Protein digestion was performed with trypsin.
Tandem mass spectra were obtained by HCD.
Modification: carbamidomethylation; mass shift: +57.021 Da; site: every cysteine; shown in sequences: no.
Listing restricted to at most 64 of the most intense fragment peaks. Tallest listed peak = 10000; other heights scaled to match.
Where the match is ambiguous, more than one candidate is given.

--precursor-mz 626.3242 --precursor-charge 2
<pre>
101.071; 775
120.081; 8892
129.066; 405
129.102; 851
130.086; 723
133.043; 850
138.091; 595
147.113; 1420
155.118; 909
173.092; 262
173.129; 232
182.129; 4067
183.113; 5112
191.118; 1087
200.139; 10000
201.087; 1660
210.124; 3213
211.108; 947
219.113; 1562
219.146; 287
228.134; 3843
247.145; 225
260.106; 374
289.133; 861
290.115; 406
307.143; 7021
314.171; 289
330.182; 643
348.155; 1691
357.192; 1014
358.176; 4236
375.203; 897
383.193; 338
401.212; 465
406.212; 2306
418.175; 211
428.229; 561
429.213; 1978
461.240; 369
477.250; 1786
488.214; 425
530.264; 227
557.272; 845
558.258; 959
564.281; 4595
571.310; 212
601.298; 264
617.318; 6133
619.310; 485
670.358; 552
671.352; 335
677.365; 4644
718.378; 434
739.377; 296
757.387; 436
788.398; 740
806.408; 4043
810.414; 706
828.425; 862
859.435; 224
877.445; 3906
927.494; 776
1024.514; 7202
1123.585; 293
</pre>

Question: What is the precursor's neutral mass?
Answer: Evaluating 2 × (m/z − 1.00728) gives 1250.634 Da.

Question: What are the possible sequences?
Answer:
1. QVFAELSAVCK (prob. 0.99)

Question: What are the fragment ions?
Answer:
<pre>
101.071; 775 [a1]
120.081; 8892 [immonium F]
129.066; 405 [unknown]
129.102; 851 [y1-H2O]
130.086; 723 [y1-NH3]
133.043; 850 [immonium C(cam)]
138.091; 595 [unknown]
147.113; 1420 [y1]
155.118; 909 [unknown]
173.092; 262 [int(AE-CO)]
173.129; 232 [unknown]
182.129; 4067 [unknown]
183.113; 5112 [unknown]
191.118; 1087 [int(FA-CO)]
200.139; 10000 [a2]
201.087; 1660 [int(AE)]
210.124; 3213 [b2-H2O]
211.108; 947 [b2-NH3]
219.113; 1562 [int(FA)]
219.146; 287 [unknown]
228.134; 3843 [b2]
247.145; 225 [int(VF)]
260.106; 374 [int(VC)]
289.133; 861 [y2-H2O]
290.115; 406 [y2-NH3]
307.143; 7021 [y2]
314.171; 289 [int(AEL)]
330.182; 643 [y6-H2O++]
348.155; 1691 [int(FAE)]
357.192; 1014 [b3-H2O]
358.176; 4236 [b3-NH3]
375.203; 897 [b3]
383.193; 338 [unknown]
401.212; 465 [unknown]
406.212; 2306 [y3]
418.175; 211 [int(SAVC)]
428.229; 561 [b4-H2O]
429.213; 1978 [b4-NH3]
461.240; 369 [int(FAEL)]
477.250; 1786 [y4]
488.214; 425 [unknown]
530.264; 227 [unknown]
557.272; 845 [b5-H2O]
558.258; 959 [b5-NH3]
564.281; 4595 [y5]
571.310; 212 [unknown]
601.298; 264 [unknown]
617.318; 6133 [parent-H2O++]
619.310; 485 [unknown]
670.358; 552 [b6-H2O]
671.352; 335 [unknown]
677.365; 4644 [y6]
718.378; 434 [unknown]
739.377; 296 [unknown]
757.387; 436 [b7-H2O]
788.398; 740 [y7-H2O]
806.408; 4043 [y7]
810.414; 706 [unknown]
828.425; 862 [b8-H2O]
859.435; 224 [y8-H2O]
877.445; 3906 [y8]
927.494; 776 [b9-H2O]
1024.514; 7202 [y9]
1123.585; 293 [y10]
</pre>

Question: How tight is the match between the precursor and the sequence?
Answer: That is an error of +0.7 ppm, since the calculated m/z is 626.3237.

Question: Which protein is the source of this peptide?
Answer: Peroxisomal bifunctional enzyme (EHHADH, Q08426), residues 391 to 401.

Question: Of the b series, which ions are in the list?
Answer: b2 and b3.